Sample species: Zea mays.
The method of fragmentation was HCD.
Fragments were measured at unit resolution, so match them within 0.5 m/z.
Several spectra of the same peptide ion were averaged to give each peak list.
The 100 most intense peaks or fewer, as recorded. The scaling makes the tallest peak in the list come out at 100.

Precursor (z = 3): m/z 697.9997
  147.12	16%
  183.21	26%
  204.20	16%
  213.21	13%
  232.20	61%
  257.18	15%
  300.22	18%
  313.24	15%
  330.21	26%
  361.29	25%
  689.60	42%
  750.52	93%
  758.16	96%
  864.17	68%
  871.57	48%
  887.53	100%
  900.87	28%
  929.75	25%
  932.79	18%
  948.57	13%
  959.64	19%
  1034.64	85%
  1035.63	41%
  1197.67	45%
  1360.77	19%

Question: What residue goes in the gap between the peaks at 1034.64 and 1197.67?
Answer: That is a gap of 163.03, so it matches tyrosine (Y) (residue mass 163.06).

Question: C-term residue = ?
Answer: Arginine, symbol R.

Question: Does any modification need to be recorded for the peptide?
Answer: Yes. Modification entry: oxidation on M1.

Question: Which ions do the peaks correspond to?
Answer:
232.20: y2
330.21: b3-H2O
361.29: y3
750.52: y6
758.16: y12++
864.17: y14-H2O++
887.53: y7
929.75: y15++
959.64: b16++
1034.64: y8
1035.63: y8 isotope
1197.67: y9
1360.77: y10

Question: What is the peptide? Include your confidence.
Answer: M[+15.9949]SIETGPYYFHYIIEGR (0.99)

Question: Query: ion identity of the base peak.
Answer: m/z 887.53, ion y7, the last 7 residues (HYIIEGR), charge 1+.

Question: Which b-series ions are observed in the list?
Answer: b16.

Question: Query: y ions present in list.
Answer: y2, y3, y6, y7, y8, y9, y10, y12 and y15.